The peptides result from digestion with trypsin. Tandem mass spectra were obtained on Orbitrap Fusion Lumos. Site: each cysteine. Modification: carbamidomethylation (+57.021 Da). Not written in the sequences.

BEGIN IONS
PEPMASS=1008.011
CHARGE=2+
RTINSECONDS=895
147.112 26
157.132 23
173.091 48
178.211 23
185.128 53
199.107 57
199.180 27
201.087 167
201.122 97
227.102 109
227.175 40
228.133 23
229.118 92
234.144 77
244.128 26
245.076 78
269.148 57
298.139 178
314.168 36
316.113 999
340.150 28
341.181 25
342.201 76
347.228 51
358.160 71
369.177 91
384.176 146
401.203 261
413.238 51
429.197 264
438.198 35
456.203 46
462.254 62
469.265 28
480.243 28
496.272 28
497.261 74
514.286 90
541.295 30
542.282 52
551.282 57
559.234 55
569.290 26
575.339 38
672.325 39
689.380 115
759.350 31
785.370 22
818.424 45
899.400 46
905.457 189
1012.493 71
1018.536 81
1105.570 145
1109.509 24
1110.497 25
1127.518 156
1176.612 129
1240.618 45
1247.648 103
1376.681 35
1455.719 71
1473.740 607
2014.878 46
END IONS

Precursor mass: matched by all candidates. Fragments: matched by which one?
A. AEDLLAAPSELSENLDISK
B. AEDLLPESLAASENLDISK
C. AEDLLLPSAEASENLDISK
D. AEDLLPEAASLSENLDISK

Option D: AEDLLPEAASLSENLDISK. Matched b and y ions stand at 14 for A, 15 for B, 13 for C and 18 for D.

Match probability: 99%
Fragment annotation:
m/z 316.113: b3
m/z 1473.740: y14
m/z 429.197: b4
m/z 401.203: a4
m/z 905.457: y8
m/z 298.139: internal PEA
m/z 201.087: b2
m/z 1105.570: y10
m/z 1176.612: y11
m/z 689.380: y6
m/z 227.102: internal PE
m/z 1247.648: y12
m/z 201.122: internal SL
m/z 229.118: internal DL
m/z 369.177: internal PEAA
m/z 514.286: a5
m/z 1018.536: y9
m/z 245.076: internal ED
m/z 234.144: y2
m/z 342.201: internal DLL
m/z 1455.719: y14-H2O
m/z 358.160: internal EDL
m/z 462.254: y4
m/z 199.107: internal PE-CO
m/z 542.282: b5
m/z 347.228: y3
m/z 173.091: a2
m/z 818.424: y7
m/z 227.175: internal LL
m/z 575.339: y5
m/z 1376.681: y13
m/z 340.150: internal EDL-H2O
m/z 199.180: internal LL-CO
m/z 147.112: y1
m/z 569.290: internal PEAASL
m/z 228.133: internal NL